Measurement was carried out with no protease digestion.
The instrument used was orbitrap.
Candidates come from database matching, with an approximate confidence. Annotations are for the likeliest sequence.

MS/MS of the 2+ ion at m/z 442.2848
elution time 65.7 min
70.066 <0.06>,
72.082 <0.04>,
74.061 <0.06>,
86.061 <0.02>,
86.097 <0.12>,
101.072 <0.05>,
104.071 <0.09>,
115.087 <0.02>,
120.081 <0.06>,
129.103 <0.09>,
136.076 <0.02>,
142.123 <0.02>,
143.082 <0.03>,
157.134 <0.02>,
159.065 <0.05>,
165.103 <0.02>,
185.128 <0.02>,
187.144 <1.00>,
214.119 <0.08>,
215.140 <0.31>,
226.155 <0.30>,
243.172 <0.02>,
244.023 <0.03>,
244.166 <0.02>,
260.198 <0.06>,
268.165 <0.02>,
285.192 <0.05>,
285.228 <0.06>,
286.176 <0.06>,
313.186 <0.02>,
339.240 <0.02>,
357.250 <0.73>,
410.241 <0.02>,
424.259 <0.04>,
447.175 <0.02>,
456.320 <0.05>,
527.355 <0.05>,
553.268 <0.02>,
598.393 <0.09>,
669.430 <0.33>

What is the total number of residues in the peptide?
It contains 9 residues.

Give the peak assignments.
260.20 y2 +KI, 357.25 y3 +P, 456.32 y4 +V, 527.36 y5 +A, 598.39 y6 +A, 669.43 y7 +A, 215.14 b2 +TL, 286.18 b3 +A, 243.17 y2-NH3, 339.24 y3-H2O, 268.17 b3-H2O, 410.24 b5-H2O, 74.06 a1, 187.14 a2, 115.09 int. AA-CO, 143.08 int. AA, 157.13 int. LA-CO, 185.13 int. LA, 214.12 int. AAA, 226.16 int. PK, 313.19 int. AAAV, 70.07 imm. P, 72.08 imm. V, 86.10 imm. L/I

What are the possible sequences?
TLAAAVPKI
Confidence in the match: 0.99

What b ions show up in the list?
b2 and b3.

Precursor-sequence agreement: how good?
Computed m/z 442.2842, giving +1.3 ppm error.

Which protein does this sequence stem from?
Huntingtin (HTT, P42858), residues 227 to 235.

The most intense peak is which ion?
The peak at m/z 187.144 comes from a2, that is, the first 2 residues (TL), charge 1+, minus CO.